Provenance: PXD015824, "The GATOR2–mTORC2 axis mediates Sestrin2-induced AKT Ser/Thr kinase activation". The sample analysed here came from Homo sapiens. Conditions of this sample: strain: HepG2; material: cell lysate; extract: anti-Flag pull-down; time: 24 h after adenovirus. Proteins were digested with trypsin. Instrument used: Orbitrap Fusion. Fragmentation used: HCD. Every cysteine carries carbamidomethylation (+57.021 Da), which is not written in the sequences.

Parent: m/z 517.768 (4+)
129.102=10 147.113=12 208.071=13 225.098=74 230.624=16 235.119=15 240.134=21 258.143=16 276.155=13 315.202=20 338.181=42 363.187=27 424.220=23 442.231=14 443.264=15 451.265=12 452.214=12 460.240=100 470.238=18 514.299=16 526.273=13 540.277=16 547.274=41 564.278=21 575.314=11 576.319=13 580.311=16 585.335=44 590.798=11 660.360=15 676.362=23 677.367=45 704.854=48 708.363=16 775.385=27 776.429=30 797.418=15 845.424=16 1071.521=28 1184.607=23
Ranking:
1. SHILEQHPHTLDLSPSEK 0.99
PTMs: none
Formula: C90H142N26O30
Monoisotopic mass: 2067.0385 Da
Share of listed intensity explained: 67%
Bond coverage: 15 of 17
Protein: Spindlin interactor and repressor of chromatin-binding protein (SPINDOC, Q9BUA3)
Residues: 108-125
Organism: Homo sapiens
Measured neutral mass: 2067.043 Da
Residues whose order the peaks leave open: S1-H2, P8-H9
Interpreted peaks:
147.113  y(1)
276.155  y(2)
363.187  y(3)
460.240  y(4)
230.624  y(4)^2
547.274  y(5)
660.360  y(6)
775.385  y(7)
225.098  b(2)
338.181  b(3)
451.265  b(4)
580.311  b(5)
708.363  b(6)
845.424  b(7)
540.277  b(9)^2
590.798  b(10)^2
704.854  b(12)^2
470.238  b(12)^3
129.102  y(1)-18
258.143  y(2)-18
442.231  y(4)-18
235.119  internal HP
564.278  internal PHTLD
677.367  internal PHTLDL